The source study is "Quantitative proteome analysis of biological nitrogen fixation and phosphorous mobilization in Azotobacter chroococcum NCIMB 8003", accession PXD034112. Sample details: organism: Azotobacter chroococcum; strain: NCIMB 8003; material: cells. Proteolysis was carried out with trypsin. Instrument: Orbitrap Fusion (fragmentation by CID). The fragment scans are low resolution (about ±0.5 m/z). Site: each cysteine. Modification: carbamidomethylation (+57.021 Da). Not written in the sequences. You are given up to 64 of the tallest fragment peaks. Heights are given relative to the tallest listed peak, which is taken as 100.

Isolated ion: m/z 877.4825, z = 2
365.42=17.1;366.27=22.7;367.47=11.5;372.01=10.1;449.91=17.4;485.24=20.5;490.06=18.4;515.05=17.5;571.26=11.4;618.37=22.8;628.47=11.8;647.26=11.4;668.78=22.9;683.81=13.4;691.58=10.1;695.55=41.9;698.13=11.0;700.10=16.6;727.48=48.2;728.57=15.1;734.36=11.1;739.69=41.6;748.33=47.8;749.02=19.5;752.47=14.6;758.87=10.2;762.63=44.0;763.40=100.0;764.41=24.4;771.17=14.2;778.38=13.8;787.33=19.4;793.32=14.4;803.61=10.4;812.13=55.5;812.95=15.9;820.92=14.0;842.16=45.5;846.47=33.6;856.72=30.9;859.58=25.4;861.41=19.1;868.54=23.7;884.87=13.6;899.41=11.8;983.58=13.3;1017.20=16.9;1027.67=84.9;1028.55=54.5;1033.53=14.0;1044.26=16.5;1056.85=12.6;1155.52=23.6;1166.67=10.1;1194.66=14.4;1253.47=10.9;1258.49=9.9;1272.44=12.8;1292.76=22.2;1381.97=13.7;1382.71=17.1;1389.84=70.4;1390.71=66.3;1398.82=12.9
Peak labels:
y6: 727.48
y8: 983.58
y11: 1292.76
y12: 1389.84
y12 2+: 695.55
b9: 899.41
b10: 1027.67
b13 2+: 691.58
b15 2+: 812.13
p-H2O 2+: 868.54
y6 iso1: 728.57
b10 iso1: 1028.55
y12 iso1: 1390.71
Rank 1: GAVHPHTAQQPQELKI 0.99
Modified residues: none
Chemical formula: C77H124N24O23
Monoisotopic mass: 1752.9271 Da
Precursor error: +13.3 ppm
Share of listed intensity explained: 34%
Backbone bonds with an ion: 7 of 15
Residues whose order the peaks leave open: G1-H4, H6-A8, P11-E13, L14-K15